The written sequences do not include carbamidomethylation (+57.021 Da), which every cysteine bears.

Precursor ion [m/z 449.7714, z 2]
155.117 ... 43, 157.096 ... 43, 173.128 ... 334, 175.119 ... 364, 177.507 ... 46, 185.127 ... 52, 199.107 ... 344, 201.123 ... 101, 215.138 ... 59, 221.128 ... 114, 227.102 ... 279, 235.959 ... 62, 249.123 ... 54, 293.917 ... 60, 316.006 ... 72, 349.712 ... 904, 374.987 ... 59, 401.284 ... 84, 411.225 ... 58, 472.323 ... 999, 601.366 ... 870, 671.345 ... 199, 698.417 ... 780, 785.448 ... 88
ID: LSPEALIR
Assignment confidence: 0.99
PTMs: none
Calculated mass: 897.5284 Da
Matched intensity: 87%
Backbone bonds with an ion: 6 of 7
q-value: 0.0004
Measured neutral mass: 897.528 Da
Fragment assignments:
173.128,a2
175.119,y1
185.127,int AL
199.107,int PE-CO
201.123,b2
227.102,int PE
349.712,y6^2
401.284,y3
411.225,int PEAL
472.323,y4
601.366,y5
698.417,y6
785.448,y7

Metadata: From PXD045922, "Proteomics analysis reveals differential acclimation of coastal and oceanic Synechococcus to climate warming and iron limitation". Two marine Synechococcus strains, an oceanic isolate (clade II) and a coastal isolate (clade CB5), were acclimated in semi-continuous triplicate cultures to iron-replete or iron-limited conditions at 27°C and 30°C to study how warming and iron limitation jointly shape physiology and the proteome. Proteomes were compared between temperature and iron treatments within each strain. Conditions of this sample: organism: Synechococcus sp; material: cells; medium: Aquil synthetic seawater. Digestion of the proteins employed trypsin. What were the spectra measured on? Q Exactive.